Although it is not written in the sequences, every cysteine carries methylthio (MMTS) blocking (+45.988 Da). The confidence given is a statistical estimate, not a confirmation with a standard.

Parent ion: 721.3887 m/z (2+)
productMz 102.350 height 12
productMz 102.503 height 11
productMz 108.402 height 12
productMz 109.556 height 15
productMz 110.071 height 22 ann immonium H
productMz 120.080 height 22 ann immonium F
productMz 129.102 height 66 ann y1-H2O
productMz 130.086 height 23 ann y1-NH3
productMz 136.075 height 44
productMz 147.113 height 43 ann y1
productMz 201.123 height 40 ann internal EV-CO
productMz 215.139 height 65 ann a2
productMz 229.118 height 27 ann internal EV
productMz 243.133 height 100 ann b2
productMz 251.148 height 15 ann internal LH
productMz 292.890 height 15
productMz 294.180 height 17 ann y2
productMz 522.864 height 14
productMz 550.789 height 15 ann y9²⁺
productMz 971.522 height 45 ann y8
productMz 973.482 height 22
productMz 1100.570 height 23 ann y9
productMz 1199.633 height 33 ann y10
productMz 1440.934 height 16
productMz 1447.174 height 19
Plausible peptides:
#1 IEVEGQELHLFK	90%
Modified residues: none
Chemical formula: C66H104N16O20
Matched intensity: 76%
Cleavages seen: 5 of 11
Species: Diaphorina citri
Order taken from the database: I1-E2, G5-L10

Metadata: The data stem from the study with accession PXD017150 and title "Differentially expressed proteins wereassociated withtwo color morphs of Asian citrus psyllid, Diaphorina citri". The biological source of the sample is Diaphorina citri. Digestion protease: trypsin. The spectra were recorded on Q Exactive.